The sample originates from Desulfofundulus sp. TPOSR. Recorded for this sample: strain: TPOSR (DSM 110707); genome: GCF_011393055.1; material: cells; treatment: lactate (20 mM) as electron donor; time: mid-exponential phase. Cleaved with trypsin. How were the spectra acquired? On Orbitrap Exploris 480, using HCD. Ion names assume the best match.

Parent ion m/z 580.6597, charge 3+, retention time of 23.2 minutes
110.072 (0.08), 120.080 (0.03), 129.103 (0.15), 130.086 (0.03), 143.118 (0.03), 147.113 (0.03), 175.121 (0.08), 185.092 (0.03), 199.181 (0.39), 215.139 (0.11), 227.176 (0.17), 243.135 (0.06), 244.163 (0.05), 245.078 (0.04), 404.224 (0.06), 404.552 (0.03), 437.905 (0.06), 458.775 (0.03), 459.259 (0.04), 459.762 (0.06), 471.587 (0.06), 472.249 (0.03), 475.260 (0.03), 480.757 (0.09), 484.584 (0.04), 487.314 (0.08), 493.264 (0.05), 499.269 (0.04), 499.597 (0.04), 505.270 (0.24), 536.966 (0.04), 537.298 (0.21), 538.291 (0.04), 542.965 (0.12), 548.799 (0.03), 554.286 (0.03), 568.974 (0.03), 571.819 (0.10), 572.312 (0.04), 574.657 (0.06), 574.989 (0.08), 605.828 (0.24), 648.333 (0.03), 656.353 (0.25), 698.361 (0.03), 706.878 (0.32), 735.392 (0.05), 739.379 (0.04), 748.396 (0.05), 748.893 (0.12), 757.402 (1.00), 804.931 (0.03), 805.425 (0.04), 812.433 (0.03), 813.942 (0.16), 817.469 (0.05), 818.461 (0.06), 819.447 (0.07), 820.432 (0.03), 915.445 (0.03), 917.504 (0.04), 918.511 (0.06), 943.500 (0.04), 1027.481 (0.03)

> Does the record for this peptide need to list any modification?
No, nothing to report.

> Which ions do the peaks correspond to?
m/z 110.07: imm H
m/z 175.12: y_1
m/z 199.18: a_2
m/z 215.14: int LT
m/z 227.18: b_2
m/z 471.59: y_13+++
m/z 472.25: y_9-NH3++
m/z 480.76: y_9++
m/z 487.31: y_4
m/z 505.27: y_14+++
m/z 537.30: y_10++
m/z 542.97: y_15+++
m/z 574.66: p-H2O+++
m/z 574.99: p-NH3+++
m/z 605.83: y_11++
m/z 656.35: y_12++
m/z 698.36: y_13-NH3++
m/z 706.88: y_13++
m/z 748.40: y_14-H2O++
m/z 748.89: y_14-NH3++
m/z 757.40: y_14++
m/z 804.93: y_15-H2O++
m/z 805.43: y_15-NH3++
m/z 812.43: y_8-NH3
m/z 813.94: y_15++

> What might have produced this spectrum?
LLTTTHLMGGLDRGVR [99%]